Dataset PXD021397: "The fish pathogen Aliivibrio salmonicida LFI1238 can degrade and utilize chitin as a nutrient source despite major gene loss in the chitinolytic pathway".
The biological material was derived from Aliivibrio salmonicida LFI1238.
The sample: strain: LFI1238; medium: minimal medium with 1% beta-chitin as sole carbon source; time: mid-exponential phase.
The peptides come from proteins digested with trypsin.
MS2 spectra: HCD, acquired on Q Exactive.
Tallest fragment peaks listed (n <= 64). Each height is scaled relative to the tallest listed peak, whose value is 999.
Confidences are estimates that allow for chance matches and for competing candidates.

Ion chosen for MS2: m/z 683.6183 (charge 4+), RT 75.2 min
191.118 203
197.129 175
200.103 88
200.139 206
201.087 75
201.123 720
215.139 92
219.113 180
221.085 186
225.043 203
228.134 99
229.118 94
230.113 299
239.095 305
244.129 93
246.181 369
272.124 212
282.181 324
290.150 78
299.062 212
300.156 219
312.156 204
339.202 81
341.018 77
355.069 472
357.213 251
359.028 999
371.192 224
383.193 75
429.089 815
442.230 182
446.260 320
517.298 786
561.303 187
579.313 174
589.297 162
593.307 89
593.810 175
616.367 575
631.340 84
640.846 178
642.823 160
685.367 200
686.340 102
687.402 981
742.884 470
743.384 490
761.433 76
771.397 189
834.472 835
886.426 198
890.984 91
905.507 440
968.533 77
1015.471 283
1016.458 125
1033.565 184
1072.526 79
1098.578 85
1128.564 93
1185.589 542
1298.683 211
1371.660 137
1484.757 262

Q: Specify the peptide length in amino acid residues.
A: 26 residues in total.

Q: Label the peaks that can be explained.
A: 687.402 y(7); 834.472 y(8); 517.298 y(5); 201.123 b(2); 616.367 y(6); 743.384 b(14)²⁺ 13C; 742.884 b(14)²⁺; 905.507 y(9); 246.181 y(2); 282.181 b(3)-H2O; 446.260 y(4); 230.113 int TQ; 1484.757 b(14); 357.213 b(4); 371.192 int VAAE; 300.156 int GLE; 272.124 int AAE; 1298.683 b(12); 191.118 int AF-CO; 685.367 b(13)²⁺; 1033.565 y(10); 219.113 int AF; 640.846 b(12)-H2O²⁺; 197.129 int LT-H2O; 229.118 int DL; 244.129 int SVG; 215.139 int LT; 593.307 b(11)²⁺; 200.103 int QA; 339.202 b(4)-H2O; 1072.526 b(10); 290.150 int AFA; 201.087 int AE

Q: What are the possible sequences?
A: ISVGLEDSRDLIADLTQAFAVAAEVK, probability 0.99